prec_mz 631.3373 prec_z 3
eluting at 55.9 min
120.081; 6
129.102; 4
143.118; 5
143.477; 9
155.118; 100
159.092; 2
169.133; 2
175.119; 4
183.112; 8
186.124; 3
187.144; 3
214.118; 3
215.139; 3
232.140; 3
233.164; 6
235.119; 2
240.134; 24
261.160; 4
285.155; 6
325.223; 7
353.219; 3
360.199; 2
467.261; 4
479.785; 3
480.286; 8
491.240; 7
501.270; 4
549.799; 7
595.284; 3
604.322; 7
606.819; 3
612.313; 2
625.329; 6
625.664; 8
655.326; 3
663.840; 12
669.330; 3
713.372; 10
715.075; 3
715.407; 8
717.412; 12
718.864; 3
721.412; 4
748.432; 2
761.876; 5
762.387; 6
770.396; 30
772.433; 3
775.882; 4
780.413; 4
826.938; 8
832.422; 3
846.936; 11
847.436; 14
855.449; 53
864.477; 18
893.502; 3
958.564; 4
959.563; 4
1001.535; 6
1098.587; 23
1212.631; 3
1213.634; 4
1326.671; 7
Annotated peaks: y1+ at 175.119; y2+ at 232.140; y3+ at 360.199; y4+ at 491.240; y5+ at 604.322; y6+ at 717.412; y7+ at 864.477; y8+ at 1001.535; y8++ at 501.270; y9+ at 1098.587; y9++ at 549.799; y10+ at 1212.631; y10++ at 606.819; y11+ at 1326.671; y11++ at 663.840; y12++ at 713.372; y13++ at 770.396; y14++ at 826.938; y15++ at 855.449; b2+ at 183.112; b3+ at 240.134; b4+ at 353.219; b5+ at 467.261; y11-NH3++ at 655.326; y13-NH3++ at 761.876; y15-NH3++ at 846.936; a2+ at 155.118; a4+ at 325.223; prec-H2O+++ at 625.329; prec-NH3+++ at 625.664; internal-NV-CO at 186.124; internal-NV at 214.118; internal-FL-CO at 233.164; internal-PH at 235.119; internal-FL at 261.160; internal-GLN at 285.155; immonium F at 120.081; y15-NH3++ isotope at 847.436; y10+ isotope at 1213.634
Candidates: {"[Delta:H(2)C(2)]-GVGLNVNNPHFLIMQGR": "good, 85%"}
Bond coverage: 15 of 16 | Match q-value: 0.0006 | From protein: Mitotic chromosome and X-chromosome-associated protein mix-1 (mix-1, Q09591) | Protein's organism: Caenorhabditis elegans | Observed mass: 1890.990 Da

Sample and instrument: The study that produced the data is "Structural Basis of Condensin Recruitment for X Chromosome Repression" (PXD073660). Sample: Caenorhabditis elegans. The sample was digested using trypsin. Instrument for these spectra: Orbitrap Ascend.